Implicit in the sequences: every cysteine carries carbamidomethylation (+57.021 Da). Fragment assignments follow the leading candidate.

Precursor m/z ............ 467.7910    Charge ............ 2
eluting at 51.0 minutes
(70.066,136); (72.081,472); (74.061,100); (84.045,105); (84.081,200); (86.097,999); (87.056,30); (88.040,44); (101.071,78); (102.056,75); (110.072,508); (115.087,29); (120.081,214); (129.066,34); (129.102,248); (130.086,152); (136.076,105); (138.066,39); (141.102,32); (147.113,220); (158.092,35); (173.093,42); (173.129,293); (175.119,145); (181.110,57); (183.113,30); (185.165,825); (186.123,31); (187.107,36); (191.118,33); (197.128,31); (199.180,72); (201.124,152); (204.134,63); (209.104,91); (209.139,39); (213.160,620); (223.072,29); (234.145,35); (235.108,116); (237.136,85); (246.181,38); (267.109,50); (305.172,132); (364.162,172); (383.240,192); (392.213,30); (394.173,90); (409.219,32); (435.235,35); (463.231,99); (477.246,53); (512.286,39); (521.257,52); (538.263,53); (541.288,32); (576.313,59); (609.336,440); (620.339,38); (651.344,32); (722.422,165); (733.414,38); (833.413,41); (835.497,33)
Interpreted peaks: 147.11 [y1], 246.18 [y2], 383.24 [y3], 512.29 [y4], 609.34 [y5], 305.17 [y5^2+], 722.42 [y6], 835.50 [y7], 213.16 [b2], 129.10 [y1-H2O], 130.09 [y1-NH3], 185.17 [a2], 209.14 [HV-CO internal], 237.14 [HV internal], 267.11 [EH internal], 364.16 [PEH internal], 463.23 [PEHV internal], 477.25 [LPEH internal], 70.07 [P immonium], 72.08 [V immonium], 84.05 [E-H2O immonium], 84.08 [K-NH3 immonium], 86.10 [L/I immonium], 102.06 [E immonium], 110.07 [H immonium]
Top candidate: VLLPEHVK (confidence 99%)
Chemical formula: C44H75N11O11 | Calculated mass: 933.5648 Da | Mass error: +2.9 ppm | Intensity explained: 71% | Bonds covered: 7 of 7 | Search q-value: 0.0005 | Organism: Caenorhabditis elegans | Residues whose order the peaks leave open: none

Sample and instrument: The study's record names Caenorhabditis elegans and Homo sapiens. The digestion used trypsin. Spectra were recorded on Q Exactive HF using HCD fragmentation.